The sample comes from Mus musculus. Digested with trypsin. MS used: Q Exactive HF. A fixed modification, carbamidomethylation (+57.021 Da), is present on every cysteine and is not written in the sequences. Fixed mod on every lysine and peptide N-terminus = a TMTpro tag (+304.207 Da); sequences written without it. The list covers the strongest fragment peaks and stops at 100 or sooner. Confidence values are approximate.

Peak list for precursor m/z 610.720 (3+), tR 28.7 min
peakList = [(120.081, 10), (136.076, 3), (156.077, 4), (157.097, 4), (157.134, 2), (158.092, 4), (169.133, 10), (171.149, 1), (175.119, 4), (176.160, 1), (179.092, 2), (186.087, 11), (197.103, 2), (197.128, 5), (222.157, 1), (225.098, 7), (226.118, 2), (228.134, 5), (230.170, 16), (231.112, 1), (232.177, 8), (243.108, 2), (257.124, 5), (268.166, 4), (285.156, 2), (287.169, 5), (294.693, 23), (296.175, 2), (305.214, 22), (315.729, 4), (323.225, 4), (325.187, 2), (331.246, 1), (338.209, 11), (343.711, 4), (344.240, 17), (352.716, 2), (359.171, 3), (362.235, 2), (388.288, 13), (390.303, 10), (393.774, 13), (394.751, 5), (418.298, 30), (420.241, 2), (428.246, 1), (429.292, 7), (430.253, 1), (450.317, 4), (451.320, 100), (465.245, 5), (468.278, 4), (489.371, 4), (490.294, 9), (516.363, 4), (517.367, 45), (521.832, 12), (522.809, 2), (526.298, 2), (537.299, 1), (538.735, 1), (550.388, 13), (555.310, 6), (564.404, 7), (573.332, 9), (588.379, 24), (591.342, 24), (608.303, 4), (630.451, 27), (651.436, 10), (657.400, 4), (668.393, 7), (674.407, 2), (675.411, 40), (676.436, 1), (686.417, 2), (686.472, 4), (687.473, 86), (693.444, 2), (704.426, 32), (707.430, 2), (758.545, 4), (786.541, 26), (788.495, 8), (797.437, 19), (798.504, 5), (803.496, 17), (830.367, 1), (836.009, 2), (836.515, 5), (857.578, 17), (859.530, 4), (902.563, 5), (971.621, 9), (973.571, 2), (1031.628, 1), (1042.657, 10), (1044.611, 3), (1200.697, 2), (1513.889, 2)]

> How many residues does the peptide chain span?
12 residues in total.

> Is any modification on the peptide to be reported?
No.

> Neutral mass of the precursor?
The m/z less the proton mass (1.00728), all multiplied by 3, is 1829.138 Da.

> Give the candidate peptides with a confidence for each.
LVIGVANALSHK
Posterior probability: 99%

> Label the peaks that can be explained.
157.10,internal GV
158.09,internal AN-28
186.09,internal AN
197.10,internal SH-28
225.10,internal SH
228.13,internal GVA
257.12,internal ANA
285.16,internal VAN
294.69,y2^2
305.21,intact tag
338.21,y3^2
390.30,a1
394.75,y4^2
418.30,b1
451.32,y1
489.37,a2
517.37,b2
522.81,y7^2
588.38,y2
630.45,b3
657.40,y10^2
675.41,y3
687.47,b4
758.55,a5
786.54,b5
788.50,y4
857.58,b6
859.53,y5
971.62,b7
973.57,y6
1042.66,b8
1044.61,y7
1200.70,y9